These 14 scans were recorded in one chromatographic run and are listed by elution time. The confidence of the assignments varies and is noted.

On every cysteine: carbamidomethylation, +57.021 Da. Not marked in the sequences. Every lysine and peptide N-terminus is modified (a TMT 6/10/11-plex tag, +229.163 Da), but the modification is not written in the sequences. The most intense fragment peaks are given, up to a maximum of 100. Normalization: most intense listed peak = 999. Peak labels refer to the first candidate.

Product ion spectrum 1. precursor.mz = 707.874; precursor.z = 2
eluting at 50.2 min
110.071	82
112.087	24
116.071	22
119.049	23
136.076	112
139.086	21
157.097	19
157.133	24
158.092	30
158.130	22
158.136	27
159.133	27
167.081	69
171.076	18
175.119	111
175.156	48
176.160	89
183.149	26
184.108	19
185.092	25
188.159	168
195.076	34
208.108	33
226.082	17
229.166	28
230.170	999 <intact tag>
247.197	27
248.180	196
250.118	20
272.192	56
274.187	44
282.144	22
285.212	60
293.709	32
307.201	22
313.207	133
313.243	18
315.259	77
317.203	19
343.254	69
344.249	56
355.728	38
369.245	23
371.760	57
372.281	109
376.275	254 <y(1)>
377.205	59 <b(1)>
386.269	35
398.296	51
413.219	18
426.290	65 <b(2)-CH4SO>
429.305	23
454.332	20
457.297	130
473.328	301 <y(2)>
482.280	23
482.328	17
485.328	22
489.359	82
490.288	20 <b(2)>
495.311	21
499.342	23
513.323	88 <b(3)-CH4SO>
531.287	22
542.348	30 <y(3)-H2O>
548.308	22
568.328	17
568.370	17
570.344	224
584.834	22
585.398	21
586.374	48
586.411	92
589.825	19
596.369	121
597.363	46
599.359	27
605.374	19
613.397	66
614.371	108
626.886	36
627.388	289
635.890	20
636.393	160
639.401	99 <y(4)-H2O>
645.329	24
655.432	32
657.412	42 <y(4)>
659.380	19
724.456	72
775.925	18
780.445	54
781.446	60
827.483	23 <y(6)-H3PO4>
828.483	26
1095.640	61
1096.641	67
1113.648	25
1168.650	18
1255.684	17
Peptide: M(ox)IST(ph)PSPK
Chance of being right: 70%
Could also be: M(ox)IS(ph)TPSPK, probability 20%

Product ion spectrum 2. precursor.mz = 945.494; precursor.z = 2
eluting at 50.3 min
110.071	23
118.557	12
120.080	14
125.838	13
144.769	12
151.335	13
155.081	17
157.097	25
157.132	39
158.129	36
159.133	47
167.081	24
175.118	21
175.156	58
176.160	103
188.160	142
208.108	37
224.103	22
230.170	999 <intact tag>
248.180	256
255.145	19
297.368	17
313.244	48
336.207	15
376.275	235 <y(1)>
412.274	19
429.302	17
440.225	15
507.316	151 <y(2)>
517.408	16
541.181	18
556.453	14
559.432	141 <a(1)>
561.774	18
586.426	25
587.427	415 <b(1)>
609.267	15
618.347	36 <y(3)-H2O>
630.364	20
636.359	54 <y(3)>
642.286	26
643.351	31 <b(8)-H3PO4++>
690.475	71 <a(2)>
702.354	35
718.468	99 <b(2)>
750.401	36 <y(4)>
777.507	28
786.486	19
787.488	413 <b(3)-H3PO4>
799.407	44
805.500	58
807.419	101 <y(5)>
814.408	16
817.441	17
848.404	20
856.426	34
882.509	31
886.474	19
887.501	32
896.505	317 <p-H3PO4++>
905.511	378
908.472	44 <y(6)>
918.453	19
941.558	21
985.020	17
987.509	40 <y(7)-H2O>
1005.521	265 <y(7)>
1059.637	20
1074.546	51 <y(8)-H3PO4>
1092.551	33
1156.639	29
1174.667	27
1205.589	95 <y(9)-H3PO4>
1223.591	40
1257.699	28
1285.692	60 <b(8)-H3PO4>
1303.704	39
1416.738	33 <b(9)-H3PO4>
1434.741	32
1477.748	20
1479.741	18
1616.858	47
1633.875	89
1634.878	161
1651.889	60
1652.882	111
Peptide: KMS(ph)PTGNEMK
Chance of being right: 99%

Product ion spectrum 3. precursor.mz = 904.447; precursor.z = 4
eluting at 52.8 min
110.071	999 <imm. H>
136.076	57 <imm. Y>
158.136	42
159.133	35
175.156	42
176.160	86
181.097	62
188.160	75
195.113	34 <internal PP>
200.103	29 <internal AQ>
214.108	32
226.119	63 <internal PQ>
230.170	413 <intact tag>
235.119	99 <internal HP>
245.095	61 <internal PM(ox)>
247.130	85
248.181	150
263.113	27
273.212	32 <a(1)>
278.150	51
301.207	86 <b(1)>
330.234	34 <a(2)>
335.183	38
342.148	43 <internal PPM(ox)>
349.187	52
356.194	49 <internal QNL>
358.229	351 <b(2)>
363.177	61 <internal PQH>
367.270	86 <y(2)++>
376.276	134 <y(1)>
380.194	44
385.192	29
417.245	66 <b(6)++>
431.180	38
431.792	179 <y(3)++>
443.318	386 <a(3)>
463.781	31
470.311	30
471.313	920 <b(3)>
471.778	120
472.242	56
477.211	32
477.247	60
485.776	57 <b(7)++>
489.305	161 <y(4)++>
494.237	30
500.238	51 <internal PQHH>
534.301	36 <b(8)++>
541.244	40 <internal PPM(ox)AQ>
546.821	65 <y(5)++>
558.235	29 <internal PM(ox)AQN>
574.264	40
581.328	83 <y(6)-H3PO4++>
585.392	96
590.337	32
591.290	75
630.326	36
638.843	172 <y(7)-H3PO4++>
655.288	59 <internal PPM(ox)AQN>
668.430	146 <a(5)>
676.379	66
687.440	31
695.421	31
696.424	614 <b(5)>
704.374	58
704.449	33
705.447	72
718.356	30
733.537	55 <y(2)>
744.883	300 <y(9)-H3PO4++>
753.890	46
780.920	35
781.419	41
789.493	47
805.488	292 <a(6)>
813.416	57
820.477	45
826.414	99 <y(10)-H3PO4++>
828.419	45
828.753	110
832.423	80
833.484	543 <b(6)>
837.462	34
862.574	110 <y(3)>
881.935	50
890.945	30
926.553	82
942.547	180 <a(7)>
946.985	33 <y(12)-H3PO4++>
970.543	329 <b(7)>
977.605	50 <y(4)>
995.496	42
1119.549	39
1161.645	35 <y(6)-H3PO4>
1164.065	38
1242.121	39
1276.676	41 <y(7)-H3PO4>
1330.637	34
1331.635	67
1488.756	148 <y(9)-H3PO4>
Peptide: AGIPQHHPPM(ox)AQNLQYPDDS(ph)DDEKK
Chance of being right: 99%

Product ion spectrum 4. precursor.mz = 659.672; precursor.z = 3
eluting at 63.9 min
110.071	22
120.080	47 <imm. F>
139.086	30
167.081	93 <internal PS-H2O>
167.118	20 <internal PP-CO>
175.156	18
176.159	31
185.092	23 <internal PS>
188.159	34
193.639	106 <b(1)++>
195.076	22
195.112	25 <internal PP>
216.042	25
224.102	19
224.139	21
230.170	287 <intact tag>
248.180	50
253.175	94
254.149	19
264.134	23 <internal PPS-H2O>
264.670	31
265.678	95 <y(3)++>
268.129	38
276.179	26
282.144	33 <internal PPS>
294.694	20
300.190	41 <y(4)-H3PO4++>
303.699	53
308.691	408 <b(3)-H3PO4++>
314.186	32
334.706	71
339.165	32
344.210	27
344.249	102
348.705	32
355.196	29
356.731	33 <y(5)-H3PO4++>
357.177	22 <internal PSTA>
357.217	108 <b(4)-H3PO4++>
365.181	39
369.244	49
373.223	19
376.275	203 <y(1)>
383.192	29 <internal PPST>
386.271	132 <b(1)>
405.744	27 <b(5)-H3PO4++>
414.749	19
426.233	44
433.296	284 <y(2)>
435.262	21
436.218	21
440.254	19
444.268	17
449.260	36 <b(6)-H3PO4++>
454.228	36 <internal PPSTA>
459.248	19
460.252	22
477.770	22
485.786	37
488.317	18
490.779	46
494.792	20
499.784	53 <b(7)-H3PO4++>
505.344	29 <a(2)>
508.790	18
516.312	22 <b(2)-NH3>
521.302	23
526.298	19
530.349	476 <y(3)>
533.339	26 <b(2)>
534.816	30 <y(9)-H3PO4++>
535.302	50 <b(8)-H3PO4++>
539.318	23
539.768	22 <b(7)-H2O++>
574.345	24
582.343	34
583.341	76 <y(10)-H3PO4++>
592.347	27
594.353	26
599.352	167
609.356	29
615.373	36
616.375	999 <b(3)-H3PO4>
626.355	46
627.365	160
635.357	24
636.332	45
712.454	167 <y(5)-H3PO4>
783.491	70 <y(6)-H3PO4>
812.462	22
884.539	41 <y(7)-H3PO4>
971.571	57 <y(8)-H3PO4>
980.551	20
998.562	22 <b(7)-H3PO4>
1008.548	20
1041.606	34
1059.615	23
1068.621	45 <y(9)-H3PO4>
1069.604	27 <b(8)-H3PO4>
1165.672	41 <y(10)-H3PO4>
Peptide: RFT(ph)PPSTALS(ph)PGK
Chance of being right: 99%

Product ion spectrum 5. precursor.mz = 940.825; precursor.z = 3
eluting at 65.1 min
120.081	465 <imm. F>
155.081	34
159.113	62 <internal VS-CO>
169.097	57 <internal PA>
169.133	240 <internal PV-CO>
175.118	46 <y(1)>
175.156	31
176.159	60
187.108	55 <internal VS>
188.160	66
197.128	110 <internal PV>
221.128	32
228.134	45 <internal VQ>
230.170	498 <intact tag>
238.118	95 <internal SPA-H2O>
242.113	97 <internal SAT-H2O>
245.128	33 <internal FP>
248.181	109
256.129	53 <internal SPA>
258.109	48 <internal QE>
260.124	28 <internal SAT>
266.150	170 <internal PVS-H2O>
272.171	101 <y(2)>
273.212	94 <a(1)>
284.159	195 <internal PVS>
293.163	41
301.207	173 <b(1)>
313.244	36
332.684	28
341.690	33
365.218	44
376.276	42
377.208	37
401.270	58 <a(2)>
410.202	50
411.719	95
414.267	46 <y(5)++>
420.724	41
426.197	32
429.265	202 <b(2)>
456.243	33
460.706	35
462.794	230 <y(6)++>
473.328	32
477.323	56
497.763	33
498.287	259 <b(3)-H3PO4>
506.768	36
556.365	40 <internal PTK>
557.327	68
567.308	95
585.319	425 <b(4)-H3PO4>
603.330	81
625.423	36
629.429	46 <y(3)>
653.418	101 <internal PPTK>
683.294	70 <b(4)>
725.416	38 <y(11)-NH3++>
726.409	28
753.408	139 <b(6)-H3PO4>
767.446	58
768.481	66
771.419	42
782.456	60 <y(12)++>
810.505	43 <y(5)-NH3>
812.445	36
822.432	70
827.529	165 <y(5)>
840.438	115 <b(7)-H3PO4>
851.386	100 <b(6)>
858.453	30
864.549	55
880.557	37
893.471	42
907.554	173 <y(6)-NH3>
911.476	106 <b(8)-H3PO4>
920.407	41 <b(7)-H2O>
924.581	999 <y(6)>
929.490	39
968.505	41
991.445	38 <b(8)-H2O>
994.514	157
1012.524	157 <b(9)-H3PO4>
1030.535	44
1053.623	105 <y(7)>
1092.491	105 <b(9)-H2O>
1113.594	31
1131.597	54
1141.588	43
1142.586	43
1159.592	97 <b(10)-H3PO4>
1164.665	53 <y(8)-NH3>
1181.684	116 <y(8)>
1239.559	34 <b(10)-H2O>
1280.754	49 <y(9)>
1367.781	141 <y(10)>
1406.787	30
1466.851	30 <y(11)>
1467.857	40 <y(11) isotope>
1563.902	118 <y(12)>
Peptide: AQS(ph)SPASATFPVSVQEPPTKPR
Chance of being right: 55%
Could also be: AQSS(ph)PASATFPVSVQEPPTKPR, probability 45%

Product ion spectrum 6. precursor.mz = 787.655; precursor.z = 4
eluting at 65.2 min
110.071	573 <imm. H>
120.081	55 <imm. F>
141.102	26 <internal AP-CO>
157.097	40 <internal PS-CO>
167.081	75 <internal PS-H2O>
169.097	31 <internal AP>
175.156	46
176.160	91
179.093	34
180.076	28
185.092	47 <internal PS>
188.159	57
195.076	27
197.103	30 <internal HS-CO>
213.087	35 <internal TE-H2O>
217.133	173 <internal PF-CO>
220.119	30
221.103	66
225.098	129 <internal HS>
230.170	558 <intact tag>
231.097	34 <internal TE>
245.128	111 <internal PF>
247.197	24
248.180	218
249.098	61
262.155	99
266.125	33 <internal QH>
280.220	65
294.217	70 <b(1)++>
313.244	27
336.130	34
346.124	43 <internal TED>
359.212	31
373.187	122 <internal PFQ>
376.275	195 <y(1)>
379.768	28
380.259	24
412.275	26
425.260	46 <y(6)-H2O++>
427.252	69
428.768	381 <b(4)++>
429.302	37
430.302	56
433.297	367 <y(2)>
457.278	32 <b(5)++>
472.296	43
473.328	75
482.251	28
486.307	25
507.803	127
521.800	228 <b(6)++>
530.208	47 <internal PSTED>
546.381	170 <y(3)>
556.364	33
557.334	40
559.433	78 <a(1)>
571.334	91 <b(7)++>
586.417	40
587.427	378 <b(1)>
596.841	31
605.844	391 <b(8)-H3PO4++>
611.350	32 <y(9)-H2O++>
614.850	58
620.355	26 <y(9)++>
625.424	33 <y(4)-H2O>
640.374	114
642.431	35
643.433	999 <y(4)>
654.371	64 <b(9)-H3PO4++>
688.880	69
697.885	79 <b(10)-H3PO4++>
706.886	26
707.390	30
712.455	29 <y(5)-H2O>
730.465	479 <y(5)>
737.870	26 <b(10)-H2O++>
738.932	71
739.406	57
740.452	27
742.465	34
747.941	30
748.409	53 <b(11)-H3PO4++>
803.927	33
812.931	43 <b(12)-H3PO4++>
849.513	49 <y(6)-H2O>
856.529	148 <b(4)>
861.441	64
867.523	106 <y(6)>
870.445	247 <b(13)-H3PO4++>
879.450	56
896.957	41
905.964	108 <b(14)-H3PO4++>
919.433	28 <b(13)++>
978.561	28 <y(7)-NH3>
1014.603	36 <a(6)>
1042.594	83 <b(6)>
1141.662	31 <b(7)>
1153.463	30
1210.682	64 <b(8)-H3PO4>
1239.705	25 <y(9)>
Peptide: KPGDGEVS(ph)PSTEDAPFQHSPLGK
Chance of being right: 98%

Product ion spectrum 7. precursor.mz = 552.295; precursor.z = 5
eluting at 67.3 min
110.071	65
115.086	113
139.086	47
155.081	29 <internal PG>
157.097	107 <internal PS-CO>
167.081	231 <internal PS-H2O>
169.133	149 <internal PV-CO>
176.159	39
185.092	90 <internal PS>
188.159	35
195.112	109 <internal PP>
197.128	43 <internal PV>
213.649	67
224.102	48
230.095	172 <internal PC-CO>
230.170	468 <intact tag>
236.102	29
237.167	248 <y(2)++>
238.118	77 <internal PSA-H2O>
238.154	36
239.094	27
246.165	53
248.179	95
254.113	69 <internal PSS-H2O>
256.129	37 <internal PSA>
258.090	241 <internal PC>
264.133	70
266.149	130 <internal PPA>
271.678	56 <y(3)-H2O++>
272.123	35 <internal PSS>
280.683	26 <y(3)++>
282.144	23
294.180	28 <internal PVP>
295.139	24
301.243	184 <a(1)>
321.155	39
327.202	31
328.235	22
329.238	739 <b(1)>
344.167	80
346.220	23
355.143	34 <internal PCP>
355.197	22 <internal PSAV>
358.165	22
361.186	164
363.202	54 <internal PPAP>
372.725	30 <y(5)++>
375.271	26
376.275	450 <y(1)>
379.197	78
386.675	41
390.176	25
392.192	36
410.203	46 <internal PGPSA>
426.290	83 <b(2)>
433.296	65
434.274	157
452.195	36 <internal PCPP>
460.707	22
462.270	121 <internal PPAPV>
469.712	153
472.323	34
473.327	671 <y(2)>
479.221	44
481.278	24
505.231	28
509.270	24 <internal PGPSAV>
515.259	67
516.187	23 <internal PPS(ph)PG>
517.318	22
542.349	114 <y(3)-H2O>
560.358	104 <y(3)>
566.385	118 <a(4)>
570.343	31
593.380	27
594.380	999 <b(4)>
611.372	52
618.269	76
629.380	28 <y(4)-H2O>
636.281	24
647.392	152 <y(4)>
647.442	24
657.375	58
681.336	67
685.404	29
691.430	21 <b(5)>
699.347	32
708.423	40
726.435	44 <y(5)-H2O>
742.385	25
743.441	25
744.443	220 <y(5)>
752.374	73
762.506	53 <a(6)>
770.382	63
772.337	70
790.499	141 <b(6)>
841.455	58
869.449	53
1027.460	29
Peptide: VPPAPVPCPPPS(ph)PGPSAVPSSPK
Chance of being right: 65%
Could also be: VPPAPVPCPPPSPGPS(ph)AVPSSPK, probability 20%

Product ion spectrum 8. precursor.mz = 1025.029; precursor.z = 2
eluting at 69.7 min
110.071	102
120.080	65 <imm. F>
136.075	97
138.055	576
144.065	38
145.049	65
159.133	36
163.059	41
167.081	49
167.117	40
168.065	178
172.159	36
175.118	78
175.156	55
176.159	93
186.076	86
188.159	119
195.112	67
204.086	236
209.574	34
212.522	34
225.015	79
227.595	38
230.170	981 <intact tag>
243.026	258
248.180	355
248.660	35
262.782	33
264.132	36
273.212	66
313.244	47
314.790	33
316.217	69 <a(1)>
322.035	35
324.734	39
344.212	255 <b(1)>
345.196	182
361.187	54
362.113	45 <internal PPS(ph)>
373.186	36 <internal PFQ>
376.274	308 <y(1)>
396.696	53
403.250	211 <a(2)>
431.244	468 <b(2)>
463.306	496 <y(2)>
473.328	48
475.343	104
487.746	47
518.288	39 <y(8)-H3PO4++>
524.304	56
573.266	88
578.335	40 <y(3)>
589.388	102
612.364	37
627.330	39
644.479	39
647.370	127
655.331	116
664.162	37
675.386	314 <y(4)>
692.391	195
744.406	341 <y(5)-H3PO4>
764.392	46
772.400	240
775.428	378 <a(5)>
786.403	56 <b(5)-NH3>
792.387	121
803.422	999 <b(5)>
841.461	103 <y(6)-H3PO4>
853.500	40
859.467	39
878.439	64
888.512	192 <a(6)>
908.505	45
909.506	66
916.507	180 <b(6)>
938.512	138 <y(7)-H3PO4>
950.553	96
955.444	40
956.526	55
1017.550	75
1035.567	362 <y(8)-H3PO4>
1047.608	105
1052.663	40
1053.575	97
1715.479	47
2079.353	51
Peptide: NSPFQIPPPS(ph)PDSK
Chance of being right: 99%

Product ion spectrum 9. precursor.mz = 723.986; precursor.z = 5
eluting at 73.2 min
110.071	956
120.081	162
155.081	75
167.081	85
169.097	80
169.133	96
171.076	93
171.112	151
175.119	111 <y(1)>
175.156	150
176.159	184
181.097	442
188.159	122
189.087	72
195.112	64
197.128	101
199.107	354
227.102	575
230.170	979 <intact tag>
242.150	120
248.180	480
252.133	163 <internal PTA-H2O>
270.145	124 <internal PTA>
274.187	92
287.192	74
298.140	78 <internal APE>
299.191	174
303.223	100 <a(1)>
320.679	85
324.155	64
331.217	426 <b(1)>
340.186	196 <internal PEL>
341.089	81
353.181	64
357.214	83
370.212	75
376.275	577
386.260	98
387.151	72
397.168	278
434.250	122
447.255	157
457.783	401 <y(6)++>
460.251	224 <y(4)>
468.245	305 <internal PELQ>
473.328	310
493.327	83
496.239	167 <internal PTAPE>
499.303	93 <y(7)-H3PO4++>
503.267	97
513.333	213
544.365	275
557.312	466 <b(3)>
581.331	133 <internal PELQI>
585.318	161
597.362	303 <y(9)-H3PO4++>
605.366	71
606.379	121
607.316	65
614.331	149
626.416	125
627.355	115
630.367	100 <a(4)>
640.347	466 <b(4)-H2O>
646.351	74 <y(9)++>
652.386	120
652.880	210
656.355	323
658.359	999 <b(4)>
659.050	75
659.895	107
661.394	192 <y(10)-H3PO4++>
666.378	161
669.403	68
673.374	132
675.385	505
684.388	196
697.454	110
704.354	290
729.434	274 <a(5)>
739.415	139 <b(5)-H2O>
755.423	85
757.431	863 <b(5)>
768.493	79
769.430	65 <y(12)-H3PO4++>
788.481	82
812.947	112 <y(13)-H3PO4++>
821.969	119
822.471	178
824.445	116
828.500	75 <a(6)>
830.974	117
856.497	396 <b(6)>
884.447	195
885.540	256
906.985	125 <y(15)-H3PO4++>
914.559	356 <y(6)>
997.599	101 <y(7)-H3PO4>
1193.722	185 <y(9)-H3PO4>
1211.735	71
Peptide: TPETVVPTAPELQISTSTDQPVT(ph)PKPTSR
Chance of being right: 99%

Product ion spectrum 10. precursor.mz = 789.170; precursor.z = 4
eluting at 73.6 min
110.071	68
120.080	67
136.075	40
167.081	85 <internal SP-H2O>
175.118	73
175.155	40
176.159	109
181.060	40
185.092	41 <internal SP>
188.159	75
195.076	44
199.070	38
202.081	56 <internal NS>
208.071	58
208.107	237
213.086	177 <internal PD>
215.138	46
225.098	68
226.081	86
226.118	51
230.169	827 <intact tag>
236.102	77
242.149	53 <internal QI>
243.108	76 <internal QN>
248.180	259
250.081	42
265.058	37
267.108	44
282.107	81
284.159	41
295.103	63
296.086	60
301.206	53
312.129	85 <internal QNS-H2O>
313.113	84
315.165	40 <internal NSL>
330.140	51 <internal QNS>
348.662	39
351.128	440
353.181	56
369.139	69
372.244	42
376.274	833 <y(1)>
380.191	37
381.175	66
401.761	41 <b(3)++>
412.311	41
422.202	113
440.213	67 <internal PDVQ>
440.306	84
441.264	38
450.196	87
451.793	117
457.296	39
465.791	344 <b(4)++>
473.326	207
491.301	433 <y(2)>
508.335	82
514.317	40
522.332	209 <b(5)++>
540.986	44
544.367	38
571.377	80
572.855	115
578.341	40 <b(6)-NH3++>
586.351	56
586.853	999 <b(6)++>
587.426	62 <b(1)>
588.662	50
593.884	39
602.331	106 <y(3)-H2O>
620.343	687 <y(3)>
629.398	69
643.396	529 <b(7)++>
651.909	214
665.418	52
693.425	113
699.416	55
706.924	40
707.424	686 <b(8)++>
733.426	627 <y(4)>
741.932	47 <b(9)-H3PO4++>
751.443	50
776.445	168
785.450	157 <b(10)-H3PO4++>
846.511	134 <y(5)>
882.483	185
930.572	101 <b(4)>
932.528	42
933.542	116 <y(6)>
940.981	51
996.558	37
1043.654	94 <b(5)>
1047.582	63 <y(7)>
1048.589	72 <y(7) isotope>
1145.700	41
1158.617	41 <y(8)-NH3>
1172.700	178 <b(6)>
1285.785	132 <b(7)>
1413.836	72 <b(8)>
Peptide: KNTQIELQS(ph)SPDVQNSLLEDK
Chance of being right: 60%
Could also be: KNTQIELQSS(ph)PDVQNSLLEDK, probability 40%

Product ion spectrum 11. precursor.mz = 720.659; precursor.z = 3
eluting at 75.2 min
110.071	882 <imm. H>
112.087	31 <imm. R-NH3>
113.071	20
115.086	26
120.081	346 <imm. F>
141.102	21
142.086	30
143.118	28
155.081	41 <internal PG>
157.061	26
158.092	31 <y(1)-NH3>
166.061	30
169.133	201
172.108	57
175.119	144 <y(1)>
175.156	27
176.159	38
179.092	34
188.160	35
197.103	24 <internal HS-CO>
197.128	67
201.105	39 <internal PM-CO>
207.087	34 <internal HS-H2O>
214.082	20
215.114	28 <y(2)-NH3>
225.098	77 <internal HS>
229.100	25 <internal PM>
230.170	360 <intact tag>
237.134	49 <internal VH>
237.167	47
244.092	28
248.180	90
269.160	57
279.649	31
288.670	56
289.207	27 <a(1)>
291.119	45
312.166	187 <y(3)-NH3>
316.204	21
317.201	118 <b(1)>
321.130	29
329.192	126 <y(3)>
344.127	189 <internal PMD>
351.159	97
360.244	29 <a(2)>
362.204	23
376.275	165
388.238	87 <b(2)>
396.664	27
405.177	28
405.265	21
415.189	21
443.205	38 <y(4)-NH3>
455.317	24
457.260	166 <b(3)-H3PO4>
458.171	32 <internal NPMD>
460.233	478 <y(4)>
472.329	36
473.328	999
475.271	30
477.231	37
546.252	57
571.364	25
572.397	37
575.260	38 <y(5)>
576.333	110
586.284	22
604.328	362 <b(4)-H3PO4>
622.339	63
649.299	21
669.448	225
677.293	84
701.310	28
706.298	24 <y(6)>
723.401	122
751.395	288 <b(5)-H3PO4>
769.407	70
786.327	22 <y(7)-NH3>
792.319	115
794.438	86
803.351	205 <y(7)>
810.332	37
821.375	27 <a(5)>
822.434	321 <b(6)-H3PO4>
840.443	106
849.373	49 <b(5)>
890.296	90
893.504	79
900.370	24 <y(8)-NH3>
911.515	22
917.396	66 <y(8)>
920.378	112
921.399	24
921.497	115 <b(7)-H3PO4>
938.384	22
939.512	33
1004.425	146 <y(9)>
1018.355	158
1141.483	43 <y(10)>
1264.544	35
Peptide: SAS(ph)FFAVHSNPMDMPGR
Chance of being right: 95%

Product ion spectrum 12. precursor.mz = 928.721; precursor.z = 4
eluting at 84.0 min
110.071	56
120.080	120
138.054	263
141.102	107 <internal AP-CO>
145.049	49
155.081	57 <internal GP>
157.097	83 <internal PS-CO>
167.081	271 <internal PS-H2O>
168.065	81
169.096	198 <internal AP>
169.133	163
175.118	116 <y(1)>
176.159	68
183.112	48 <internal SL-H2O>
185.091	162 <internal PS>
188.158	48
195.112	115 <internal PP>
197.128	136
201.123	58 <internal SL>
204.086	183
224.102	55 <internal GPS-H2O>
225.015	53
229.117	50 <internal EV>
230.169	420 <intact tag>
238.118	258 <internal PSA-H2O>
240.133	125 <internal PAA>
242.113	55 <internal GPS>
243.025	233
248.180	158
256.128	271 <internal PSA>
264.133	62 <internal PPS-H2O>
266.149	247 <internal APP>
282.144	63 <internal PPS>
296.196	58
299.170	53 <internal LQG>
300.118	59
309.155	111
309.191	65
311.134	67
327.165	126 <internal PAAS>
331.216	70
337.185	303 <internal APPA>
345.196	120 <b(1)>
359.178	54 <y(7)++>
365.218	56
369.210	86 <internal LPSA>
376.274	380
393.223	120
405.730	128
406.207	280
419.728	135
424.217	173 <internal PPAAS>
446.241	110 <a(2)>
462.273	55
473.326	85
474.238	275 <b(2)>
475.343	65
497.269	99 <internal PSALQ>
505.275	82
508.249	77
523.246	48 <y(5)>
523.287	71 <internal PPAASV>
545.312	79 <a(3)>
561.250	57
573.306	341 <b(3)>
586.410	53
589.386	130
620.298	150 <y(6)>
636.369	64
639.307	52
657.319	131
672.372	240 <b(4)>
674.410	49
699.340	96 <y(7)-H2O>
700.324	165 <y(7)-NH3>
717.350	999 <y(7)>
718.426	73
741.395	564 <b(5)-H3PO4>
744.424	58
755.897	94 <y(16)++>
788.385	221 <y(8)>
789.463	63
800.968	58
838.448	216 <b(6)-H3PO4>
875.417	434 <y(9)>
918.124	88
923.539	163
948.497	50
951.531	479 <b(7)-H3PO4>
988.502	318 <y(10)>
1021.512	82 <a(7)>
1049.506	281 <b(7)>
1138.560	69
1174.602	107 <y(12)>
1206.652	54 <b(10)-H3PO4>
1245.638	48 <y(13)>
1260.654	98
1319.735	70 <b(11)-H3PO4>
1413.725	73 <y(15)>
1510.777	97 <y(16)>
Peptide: DEVVS(ph)PLPSALQGPSGSLSAPPAASVISAPPSSSSR
Chance of being right: 99%

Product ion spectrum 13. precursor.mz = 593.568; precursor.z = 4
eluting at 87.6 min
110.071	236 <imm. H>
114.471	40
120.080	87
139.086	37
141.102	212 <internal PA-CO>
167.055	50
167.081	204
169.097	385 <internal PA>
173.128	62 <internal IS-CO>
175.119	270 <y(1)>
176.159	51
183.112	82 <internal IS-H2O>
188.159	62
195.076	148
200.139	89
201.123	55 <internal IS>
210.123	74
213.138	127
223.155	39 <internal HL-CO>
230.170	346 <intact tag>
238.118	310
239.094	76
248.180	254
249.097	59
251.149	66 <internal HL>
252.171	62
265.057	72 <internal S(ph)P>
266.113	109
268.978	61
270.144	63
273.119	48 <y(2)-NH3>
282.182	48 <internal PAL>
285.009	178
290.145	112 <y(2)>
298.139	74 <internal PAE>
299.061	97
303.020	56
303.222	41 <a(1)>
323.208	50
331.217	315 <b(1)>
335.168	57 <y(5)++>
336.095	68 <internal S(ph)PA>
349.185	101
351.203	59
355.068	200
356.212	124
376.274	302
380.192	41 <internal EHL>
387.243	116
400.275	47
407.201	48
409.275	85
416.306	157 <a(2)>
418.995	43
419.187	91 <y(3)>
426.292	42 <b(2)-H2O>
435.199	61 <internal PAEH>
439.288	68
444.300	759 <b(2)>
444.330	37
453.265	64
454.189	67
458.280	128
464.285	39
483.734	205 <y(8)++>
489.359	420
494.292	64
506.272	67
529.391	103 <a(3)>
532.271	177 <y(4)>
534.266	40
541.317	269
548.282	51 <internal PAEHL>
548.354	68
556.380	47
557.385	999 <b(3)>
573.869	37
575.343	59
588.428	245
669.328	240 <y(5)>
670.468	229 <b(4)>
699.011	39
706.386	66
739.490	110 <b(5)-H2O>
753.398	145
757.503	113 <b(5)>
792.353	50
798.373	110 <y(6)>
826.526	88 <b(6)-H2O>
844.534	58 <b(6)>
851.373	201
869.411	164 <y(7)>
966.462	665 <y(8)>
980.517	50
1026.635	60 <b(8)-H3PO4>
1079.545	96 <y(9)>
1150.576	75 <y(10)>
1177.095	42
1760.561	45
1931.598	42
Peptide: TLLISSLS(ph)PALPAEHLEDR
Chance of being right: 98%

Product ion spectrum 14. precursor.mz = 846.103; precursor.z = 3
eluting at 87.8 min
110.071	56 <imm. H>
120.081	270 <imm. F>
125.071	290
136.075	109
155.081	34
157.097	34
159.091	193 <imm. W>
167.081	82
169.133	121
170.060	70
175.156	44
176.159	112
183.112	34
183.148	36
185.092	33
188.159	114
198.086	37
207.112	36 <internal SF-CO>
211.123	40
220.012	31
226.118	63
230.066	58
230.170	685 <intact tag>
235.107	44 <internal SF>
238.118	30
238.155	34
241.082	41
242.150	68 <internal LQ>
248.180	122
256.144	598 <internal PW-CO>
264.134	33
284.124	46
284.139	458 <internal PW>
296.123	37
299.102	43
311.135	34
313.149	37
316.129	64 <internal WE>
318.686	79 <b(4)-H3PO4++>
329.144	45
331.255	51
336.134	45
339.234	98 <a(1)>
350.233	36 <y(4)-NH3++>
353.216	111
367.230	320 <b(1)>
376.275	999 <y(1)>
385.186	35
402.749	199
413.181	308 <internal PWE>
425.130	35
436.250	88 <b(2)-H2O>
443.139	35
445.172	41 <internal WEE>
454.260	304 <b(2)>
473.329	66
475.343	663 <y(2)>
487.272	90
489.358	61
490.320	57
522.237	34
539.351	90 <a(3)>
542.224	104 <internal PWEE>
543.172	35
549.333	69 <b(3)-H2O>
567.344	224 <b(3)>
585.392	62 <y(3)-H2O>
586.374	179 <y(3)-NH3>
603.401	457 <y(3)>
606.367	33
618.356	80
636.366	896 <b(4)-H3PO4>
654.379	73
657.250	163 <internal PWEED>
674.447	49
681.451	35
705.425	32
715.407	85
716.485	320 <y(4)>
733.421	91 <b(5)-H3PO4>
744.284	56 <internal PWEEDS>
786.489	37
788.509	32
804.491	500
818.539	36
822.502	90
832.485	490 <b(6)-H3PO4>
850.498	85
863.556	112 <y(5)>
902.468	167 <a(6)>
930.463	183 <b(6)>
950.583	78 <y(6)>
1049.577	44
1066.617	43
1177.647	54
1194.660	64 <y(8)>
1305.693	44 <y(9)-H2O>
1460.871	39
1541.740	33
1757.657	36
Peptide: HSLS(ph)PVPWEEDSFLQVK
Chance of being right: 99%

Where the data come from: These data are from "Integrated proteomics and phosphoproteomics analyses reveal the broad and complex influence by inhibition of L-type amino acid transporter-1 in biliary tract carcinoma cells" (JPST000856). Source organism: Homo sapiens. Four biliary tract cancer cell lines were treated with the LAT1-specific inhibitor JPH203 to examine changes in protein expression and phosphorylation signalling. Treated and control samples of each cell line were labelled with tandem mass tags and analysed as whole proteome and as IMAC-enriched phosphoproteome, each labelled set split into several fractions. Sample conditions: strain: KKU-213; material: biliary tract cancer cells; extract: IMAC phosphopeptide enrichment. Proteins were digested with trypsin. MS used: Q Exactive.